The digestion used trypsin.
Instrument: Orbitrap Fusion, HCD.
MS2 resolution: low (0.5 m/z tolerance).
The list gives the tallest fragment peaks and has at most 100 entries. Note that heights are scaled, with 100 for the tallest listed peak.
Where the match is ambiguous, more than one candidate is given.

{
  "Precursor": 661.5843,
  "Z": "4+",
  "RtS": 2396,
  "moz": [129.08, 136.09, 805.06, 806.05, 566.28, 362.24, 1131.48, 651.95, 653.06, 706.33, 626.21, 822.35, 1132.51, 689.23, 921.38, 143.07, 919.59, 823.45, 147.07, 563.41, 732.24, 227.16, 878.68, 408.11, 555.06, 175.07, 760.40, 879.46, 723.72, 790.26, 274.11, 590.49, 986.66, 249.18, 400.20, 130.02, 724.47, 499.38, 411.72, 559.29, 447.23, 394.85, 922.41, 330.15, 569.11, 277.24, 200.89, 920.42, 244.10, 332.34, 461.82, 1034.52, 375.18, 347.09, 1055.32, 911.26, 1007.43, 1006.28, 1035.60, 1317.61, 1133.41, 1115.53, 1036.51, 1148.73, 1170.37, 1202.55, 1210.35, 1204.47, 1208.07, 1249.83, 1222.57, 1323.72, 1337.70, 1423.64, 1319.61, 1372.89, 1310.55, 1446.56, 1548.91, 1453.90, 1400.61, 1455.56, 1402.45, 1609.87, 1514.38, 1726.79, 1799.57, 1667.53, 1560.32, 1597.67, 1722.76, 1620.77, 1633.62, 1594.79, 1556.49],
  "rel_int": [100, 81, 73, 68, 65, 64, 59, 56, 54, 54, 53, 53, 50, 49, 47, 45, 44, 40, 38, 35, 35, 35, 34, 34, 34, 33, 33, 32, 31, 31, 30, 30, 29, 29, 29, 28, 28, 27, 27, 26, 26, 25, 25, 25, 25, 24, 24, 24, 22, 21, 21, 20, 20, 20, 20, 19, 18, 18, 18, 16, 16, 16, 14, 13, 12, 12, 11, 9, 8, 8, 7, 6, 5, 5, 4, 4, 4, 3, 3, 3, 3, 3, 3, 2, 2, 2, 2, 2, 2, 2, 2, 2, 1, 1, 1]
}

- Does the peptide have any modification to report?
  No, nothing to report.

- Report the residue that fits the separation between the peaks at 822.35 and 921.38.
  A difference of 99.03 is observed; it matches valine (V), residue mass 99.07.

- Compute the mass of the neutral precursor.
  2642.308 Da; that is (m/z − 1.00728) times 4.

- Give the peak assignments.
  147.07 y(1) +K, 332.34 y(3) +GK, 447.23 y(4) +D, 706.33 y(7) +TSA, 1131.48 y(11), 566.28 y(11)++, 1202.55 y(12) +A, 1317.61 y(13) +D, 1446.56 y(14) +E, 723.72 y(14)++, 1722.76 y(16) +LY, 143.07 b(2) +AA, 400.20 b(4) +KE, 200.89 b(4)++, 249.18 b(5)++ +P, 626.21 b(6) +E, 362.24 b(7)++ +P, 822.35 b(8) +V, 411.72 b(8)++, 921.38 b(9) +V, 1609.87 b(15), 129.08 y(1)-H2O, 689.23 y(7)-NH3, 1423.64 b(13)-H2O, 805.06 y(15)++ or b(15)++, 919.59 y(9) or b(17)++, 1034.52 b(10) or y(10), 136.09 immonium Y, 922.41 b(9) isotope, 1132.51 y(11) isotope

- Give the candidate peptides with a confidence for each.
  AAKEPEPVVLYEDAPDNVTSADGKK (confidence 0.99)

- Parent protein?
  exodeoxyribonuclease III (XELAEV_18010314mg, A0A974I1U5), residues 67 to 91; the same sequence is also encoded elsewhere (other genes: 2).

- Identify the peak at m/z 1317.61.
  The ion at m/z 1317.61 is y(13), corresponding to the last 13 residues (DAPDNVTSADGKK), charge 1+.